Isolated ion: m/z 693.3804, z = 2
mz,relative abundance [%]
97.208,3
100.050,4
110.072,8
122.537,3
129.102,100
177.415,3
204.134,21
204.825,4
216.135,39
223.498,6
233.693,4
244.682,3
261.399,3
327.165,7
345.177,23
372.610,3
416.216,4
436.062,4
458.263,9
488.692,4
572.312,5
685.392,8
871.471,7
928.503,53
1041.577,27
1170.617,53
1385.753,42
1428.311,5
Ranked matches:
* SKELGWLRPDGK - confident
Mods: none; Protein's organism: Nitrososphaera viennensis; Observed mass: 1384.746 Da; Residues the ladder does not order: S1-K2, P9-D10, G11-K12
Matched peaks:
y2 +GK: 204.13
y4 +PD: 416.22
y5 +R: 572.31
y6 +L: 685.39
y7 +W: 871.47
y8 +G: 928.50
y9 +L: 1041.58
y10 +E: 1170.62
b2 +SK: 216.14
b3 +E: 345.18
b4 +L: 458.26
y1-H2O: 129.10
b3-H2O: 327.17
parent: 1385.75

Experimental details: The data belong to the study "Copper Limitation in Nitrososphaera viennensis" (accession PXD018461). Sampled organism(s): Nitrososphaera viennensis EN76. The sample: strain: EN76; material: cells; treatment: copper limitation (TETA chelator); time: 13 days; extract: TRIzol protein extract. Protease: trypsin. The instrument used was Q Exactive Plus. Processing: isotope clusters collapsed and converted to charge 1; other peaks left as measured.